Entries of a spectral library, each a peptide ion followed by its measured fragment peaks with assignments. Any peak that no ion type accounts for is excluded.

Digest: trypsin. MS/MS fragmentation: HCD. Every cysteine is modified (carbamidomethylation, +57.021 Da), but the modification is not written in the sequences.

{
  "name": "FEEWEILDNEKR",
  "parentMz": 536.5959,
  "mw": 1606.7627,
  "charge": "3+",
  "masses": [159.092,175.119,249.124,277.118,303.213,546.303,661.330,774.406,887.499,1016.535],
  "heights": [44,51,100,51,22,36,45,79,51,35],
  "ion": ["immonium W","y1+","a2+","b2+","y2+","y4+","y5+","y6+","y7+","y8+"]
}
How sure: 99%

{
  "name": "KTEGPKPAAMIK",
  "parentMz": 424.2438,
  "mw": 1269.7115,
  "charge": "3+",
  "masses": [147.113,213.124,240.135,260.198,315.686,359.193,371.173,418.571,456.770,533.312,630.363],
  "heights": [100,15,32,17,30,23,36,19,15,15,62],
  "ion": ["y1+","b2-NH3+","internal PAA","y2+","y6++","b3+","internal PAAM","parent-NH3+++","y9++","y5+","y6+"]
}
How sure: 99%